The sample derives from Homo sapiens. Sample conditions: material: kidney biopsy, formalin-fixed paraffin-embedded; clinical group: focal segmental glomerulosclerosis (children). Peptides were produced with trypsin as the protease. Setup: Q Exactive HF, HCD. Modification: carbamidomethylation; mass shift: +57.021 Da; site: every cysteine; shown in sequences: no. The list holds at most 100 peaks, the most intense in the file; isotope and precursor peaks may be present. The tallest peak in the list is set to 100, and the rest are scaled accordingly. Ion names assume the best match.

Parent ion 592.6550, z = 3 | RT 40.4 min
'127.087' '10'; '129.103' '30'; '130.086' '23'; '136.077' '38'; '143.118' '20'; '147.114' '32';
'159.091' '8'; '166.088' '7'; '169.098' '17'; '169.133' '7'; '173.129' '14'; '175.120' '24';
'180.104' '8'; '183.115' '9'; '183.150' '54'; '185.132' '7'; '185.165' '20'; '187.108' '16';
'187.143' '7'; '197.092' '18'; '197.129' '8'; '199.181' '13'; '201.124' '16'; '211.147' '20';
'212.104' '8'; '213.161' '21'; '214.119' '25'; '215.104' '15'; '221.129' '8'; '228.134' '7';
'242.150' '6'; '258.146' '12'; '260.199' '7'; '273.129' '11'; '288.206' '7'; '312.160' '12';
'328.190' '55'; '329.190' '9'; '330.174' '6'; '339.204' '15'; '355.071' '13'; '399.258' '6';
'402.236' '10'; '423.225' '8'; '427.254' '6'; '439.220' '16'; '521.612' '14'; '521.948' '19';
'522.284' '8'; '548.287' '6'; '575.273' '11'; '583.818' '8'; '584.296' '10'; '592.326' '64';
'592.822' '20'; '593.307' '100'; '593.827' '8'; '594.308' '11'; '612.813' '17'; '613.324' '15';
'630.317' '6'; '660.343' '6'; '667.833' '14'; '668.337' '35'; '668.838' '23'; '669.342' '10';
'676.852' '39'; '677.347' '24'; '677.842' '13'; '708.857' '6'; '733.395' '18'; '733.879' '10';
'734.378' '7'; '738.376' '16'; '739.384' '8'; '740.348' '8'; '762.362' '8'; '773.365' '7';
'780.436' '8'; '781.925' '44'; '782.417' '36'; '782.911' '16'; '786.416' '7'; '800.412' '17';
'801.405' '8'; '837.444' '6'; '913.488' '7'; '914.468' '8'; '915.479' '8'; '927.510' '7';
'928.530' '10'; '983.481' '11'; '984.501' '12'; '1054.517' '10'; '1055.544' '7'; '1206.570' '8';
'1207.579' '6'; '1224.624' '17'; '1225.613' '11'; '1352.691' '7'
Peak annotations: 147.114 [y1 +K] | 439.220 [y3 +YE] | 983.481 [y7] | 1054.517 [y8 +A] | 584.296 [y9++ +L] | 1224.624 [y10 +G] | 612.813 [y10++] | 1352.691 [y11 +Q] | 676.852 [y11++] | 733.395 [y12++ +I] | 781.925 [y13++ +P] | 521.612 [y13+++] | 214.119 [b2 +VN] | 129.103 [y1-H2O] | 130.086 [y1-NH3] | 258.146 [y2-H2O] | 667.833 [y11-H2O++] | 668.337 [y11-NH3++] | 197.092 [b2-NH3] | 242.150 [internal GLA] | 339.204 [internal PIQ] | 136.077 [immonium Y] | 159.091 [immonium W] | 521.948 [y13+++ M+1] | 522.284 [y13+++ M+2] | 668.838 [y11-NH3++ M+1] | 669.342 [y11-NH3++ M+2]
Interpretation: VNPIQGLASK(+28.03)WDYEK
How sure: probable, 85%
Chemical formula: C82H126N20O24 | Calculated monoisotopic mass: 1774.9254 Da | Precursor mass error: +10.0 ppm | Intensity explained: 33% | Backbone bonds with an ion: 9 of 14